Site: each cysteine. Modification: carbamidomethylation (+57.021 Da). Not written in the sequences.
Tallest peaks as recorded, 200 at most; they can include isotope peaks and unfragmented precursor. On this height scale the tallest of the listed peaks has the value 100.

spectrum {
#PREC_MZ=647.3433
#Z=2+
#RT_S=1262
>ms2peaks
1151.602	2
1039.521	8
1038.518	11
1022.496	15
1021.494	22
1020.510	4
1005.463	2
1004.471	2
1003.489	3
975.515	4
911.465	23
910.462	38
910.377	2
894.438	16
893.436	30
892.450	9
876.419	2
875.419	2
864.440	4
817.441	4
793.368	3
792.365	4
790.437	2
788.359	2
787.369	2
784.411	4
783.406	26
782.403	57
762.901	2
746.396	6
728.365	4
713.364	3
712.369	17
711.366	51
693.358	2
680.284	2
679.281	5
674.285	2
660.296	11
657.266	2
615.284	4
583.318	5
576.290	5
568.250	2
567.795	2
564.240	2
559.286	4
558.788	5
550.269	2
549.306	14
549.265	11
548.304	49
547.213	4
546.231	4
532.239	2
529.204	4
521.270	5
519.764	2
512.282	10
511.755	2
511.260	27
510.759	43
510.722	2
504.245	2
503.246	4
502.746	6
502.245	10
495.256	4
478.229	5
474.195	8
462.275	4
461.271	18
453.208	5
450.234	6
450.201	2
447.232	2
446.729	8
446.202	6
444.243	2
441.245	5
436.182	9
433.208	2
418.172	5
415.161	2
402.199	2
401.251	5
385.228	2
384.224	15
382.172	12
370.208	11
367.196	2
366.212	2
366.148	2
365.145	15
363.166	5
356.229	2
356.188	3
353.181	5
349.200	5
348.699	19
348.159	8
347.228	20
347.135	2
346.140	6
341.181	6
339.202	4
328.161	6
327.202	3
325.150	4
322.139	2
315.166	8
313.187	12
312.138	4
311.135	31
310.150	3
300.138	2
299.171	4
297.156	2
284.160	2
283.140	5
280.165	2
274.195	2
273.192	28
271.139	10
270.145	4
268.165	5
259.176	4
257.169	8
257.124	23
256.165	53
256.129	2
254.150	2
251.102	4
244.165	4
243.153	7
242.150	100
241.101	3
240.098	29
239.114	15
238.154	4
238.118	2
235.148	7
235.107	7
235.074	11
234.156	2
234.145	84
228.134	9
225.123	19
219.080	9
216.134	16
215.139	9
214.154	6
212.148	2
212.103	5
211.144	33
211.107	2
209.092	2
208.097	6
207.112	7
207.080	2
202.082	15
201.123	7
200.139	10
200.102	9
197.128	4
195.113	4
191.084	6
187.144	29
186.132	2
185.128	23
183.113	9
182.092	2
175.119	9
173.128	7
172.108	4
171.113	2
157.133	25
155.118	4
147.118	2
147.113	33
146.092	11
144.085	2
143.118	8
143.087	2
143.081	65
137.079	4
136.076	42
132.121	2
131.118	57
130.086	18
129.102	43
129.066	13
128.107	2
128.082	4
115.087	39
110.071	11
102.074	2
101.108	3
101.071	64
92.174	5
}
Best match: AALQQAYSNISK
Assignment confidence: 0.99
Formula: C56H92N16O19; Theoretical neutral mass: 1292.6725 Da; Matched intensity: 66%; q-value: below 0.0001; Species: Aliivibrio salmonicida; Precursor neutral mass: 1292.672 Da; Order taken from the database: none
Fragment assignments:
- 101.071: immonium Q
- 101.108: immonium K
- 102.074: immonium Q M+1
- 115.087: a2
- 129.102: y1-H2O
- 130.086: y1-NH3
- 136.076: immonium Y
- 137.079: immonium Y M+1
- 143.081: b2
- 144.085: b2 M+1
- 147.113: y1
- 157.133: int. AL-CO
- 172.108: int. QA-CO
- 173.128: int. IS-CO
- 183.113: int. IS-H2O
- 185.128: int. AL
- 186.132: int. AL M+1
- 200.102: int. QA
- 200.139: int. NI-CO
- 201.123: int. IS
- 202.082: int. SN
- 207.112: int. AY-CO
- 214.154: int. LQ-CO
- 216.134: y2-H2O
- 228.134: int. NI
- 234.145: y2
- 235.107: int. AY
- 238.154: b3-H2O
- 242.150: int. LQ
- 243.153: int. LQ M+1
- 251.102: int. YS
- 256.165: b3
- 257.124: int. QQ
- 257.169: b3 M+1
- 297.156: int. SNI-H2O
- 313.187: int. ALQ
- 315.166: int. SNI
- 322.139: int. AYS
- 328.161: int. QQA
- 347.135: int. YSN-H2O
- 347.228: y3
- 356.188: y6²⁺
- 356.229: a4
- 363.166: int. QAY
- 365.145: int. YSN
- 366.148: int. YSN M+1
- 366.212: b4-H2O
- 367.196: b4-NH3
- 370.208: int. LQQ
- 384.224: b4
- 385.228: b4 M+1
- 402.199: int. SNIS
- 436.182: int. AYSN
- 441.245: int. ALQQ
- 444.243: y4-NH3
- 446.729: y8-H2O²⁺
- 447.232: y8-H2O²⁺ M+1
- 450.201: int. QAYS
- 461.271: y4
- 462.275: y4 M+1
- 478.229: int. YSNI
- 495.256: b5-NH3
- 510.759: y9-H2O²⁺
- 511.260: y9-H2O²⁺ M+1
- 512.282: b5
- 519.764: y9²⁺
- 548.304: y5
- 549.306: y5 M+1
- 567.795: y10-NH3²⁺
- 583.318: b6
- 693.358: y6-H2O
- 711.366: y6
- 712.369: y6 M+1
- 728.365: b7-H2O
- 782.403: y7
- 783.406: y7 M+1
- 784.411: y7 M+2
- 892.450: y8-H2O
- 893.436: y8-NH3
- 894.438: y8-NH3 M+1
- 910.462: y8
- 911.465: y8 M+1
- 1020.510: y9-H2O
- 1021.494: y9-NH3
- 1022.496: y9-NH3 M+1
- 1038.518: y9
- 1039.521: y9 M+1
- 1151.602: y10

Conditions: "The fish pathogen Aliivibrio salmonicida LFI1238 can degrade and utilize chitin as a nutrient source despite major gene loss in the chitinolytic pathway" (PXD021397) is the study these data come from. In terms of species, the sample is from Aliivibrio salmonicida LFI1238. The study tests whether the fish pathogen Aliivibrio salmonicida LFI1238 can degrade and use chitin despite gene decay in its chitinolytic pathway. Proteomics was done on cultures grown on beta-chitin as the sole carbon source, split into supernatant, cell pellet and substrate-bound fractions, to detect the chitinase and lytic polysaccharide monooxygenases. Sample details: strain: LFI1238; medium: minimal medium with 1% beta-chitin as sole carbon source; time: mid-exponential phase. Digestion was done with trypsin. How were the spectra acquired? On Q Exactive, using HCD.